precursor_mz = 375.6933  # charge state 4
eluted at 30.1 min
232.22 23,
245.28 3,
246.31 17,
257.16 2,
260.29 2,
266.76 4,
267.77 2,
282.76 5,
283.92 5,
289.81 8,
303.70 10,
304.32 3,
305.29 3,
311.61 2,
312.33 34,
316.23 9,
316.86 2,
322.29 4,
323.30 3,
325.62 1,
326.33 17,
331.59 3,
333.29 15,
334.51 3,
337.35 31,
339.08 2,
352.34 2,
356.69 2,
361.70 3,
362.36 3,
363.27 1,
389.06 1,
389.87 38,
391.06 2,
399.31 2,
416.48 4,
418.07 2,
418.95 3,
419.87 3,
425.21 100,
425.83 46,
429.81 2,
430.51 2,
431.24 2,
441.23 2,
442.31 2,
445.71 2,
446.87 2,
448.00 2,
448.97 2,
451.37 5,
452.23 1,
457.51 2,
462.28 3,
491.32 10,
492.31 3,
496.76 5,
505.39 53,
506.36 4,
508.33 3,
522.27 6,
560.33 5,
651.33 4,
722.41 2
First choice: (tmtpro)-WC(cam)ALSHHER
Certainty: 0.99
Precursor error: +1.1 ppm
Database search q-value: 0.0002
Taxon: Homo sapiens
Ion assignments:
232.22 23 <?>,
245.28 3 <?>,
246.31 17 <b1^2>,
257.16 2 <?>,
260.29 2 <?>,
266.76 4 <?>,
267.77 2 <?>,
282.76 5 <?>,
283.92 5 <?>,
289.81 8 <?>,
303.70 10 <?>,
304.32 3 <?>,
305.29 3 <?>,
311.61 2 <?>,
312.33 34 <?>,
316.23 9 <?>,
316.86 2 <?>,
322.29 4 <?>,
323.30 3 <?>,
325.62 1 <?>,
326.33 17 <b2^2>,
331.59 3 <?>,
333.29 15 <y5^2>,
334.51 3 <?>,
337.35 31 <y8^3>,
339.08 2 <?>,
352.34 2 <?>,
356.69 2 <?>,
361.70 3 <?>,
362.36 3 <?>,
363.27 1 <?>,
389.06 1 <?>,
389.87 38 <y6^2>,
391.06 2 <?>,
399.31 2 <?>,
416.48 4 <?>,
418.07 2 <?>,
418.95 3 <?>,
419.87 3 <?>,
425.21 100 <y7^2>,
425.83 46 <?>,
429.81 2 <?>,
430.51 2 <?>,
431.24 2 <?>,
441.23 2 <y3>,
442.31 2 <?>,
445.71 2 <?>,
446.87 2 <?>,
448.00 2 <?>,
448.97 2 <?>,
451.37 5 <?>,
452.23 1 <?>,
457.51 2 <?>,
462.28 3 <?>,
491.32 10 <b1>,
492.31 3 <b1 isotope>,
496.76 5 <?>,
505.39 53 <y8^2>,
506.36 4 <?>,
508.33 3 <?>,
522.27 6 <?>,
560.33 5 <?>,
651.33 4 <b2>,
722.41 2 <b3>

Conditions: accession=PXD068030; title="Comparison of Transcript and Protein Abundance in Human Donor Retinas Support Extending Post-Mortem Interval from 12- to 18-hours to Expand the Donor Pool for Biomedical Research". Sample origin: Homo sapiens. Experimental condition: material: retina (macular punch inferior to fovea); mixed in multiplex: post-mortem interval 12 h and 18 h, 7 donors; fraction: high pH fraction 27% acetonitrile. The proteins had been digested by trypsin. Measured on Orbitrap Eclipse (CID). Expect fragment mass errors of up to 0.5 m/z.